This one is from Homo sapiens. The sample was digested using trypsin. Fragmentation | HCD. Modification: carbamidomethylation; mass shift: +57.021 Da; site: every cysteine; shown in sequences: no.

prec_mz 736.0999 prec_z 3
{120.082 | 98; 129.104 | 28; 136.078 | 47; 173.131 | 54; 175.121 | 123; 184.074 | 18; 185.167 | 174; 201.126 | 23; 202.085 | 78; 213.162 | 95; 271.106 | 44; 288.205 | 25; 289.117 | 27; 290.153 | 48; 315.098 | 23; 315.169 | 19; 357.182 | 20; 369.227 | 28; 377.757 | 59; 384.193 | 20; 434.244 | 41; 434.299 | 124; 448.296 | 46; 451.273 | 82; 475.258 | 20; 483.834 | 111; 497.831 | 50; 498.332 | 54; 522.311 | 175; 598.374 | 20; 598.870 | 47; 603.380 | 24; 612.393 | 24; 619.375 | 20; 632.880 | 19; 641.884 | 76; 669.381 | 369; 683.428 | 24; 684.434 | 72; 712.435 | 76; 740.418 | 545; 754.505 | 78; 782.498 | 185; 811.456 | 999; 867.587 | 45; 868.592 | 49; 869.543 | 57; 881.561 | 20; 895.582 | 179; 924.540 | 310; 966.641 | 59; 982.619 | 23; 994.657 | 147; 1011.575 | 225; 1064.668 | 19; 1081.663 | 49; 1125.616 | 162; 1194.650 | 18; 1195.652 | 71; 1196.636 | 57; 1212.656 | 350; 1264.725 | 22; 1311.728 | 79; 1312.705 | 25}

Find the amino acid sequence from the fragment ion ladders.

The precursor, m/z 736.0999 with charge state 3+, has neutral mass 2205.278 Da.

In the y series, reading runs from the C-terminus and begins at water plus a proton (19.018):
y1 175.121: +156.103 = R
y2 288.205: +113.084 = L/I
y3 451.273: +163.068 = Y
y4 522.311: +71.038 = A
y5 669.381: +147.070 = F
y6 740.418: +71.037 = A
y7 811.456: +71.038 = A
y8 924.540: +113.084 = L/I
y9 1011.575: +87.035 = S
y10 1125.616: +114.041 = N
y11 1212.656: +87.040 = S
y12 1311.728: +99.072 = V
The whole peptide (MH+) lies 894.56 above the last y ion, matching an unresolved gap

b series, N-terminal end first, starting from the mass of a proton (1.007):
b2 213.162: +212.155 = a gap that fits L/I + V (order open)
b ion 612.393: +399.231 = an unresolved gap
b ion 782.498: +170.105 = a gap that fits A + V, or G + L/I (order open)
b ion 895.582: +113.084 = L/I
b ion 994.657: +99.075 = V

The steps fix {212.155}{399.231}{170.105}LVSNSLAAFAYLR, where a mass stands for residues that they leave open. L is written for L/I.

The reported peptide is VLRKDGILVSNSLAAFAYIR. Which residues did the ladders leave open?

- VL: calculated 212.152, observed 212.155
- RKD: calculated 399.223, observed 399.231
- GI: calculated 170.106, observed 170.105
Peptide mass: 2205.263 Da (calculated).

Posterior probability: 99%
Interpreted peaks:
* 120.082 = immonium F
* 136.078 = immonium Y
* 173.131 = internal-SL-CO
* 175.121 = y1
* 184.074 = internal-SN-H2O
* 185.167 = a2
* 201.126 = internal-SL
* 202.085 = internal-SN
* 213.162 = b2
* 271.106 = internal-SNS-H2O
* 288.205 = y2
* 289.117 = internal-SNS
* 290.153 = internal-AAF
* 315.169 = internal-NSL
* 434.244 = y3-NH3
* 448.296 = b8++
* 451.273 = y3
* 497.831 = b9++
* 498.332 = b9++ isotope
* 522.311 = y4
* 598.374 = b11++
* 612.393 = b5
* 632.880 = b12-H2O++
* 641.884 = b12++
* 669.381 = y5
* 740.418 = y6
* 754.505 = a7
* 782.498 = b7
* 811.456 = y7
* 867.587 = a8
* 868.592 = a8 isotope
* 895.582 = b8
* 924.540 = y8
* 994.657 = b9
* 1011.575 = y9
* 1064.668 = b10-NH3
* 1125.616 = y10
* 1194.650 = y11-H2O
* 1212.656 = y11
* 1311.728 = y12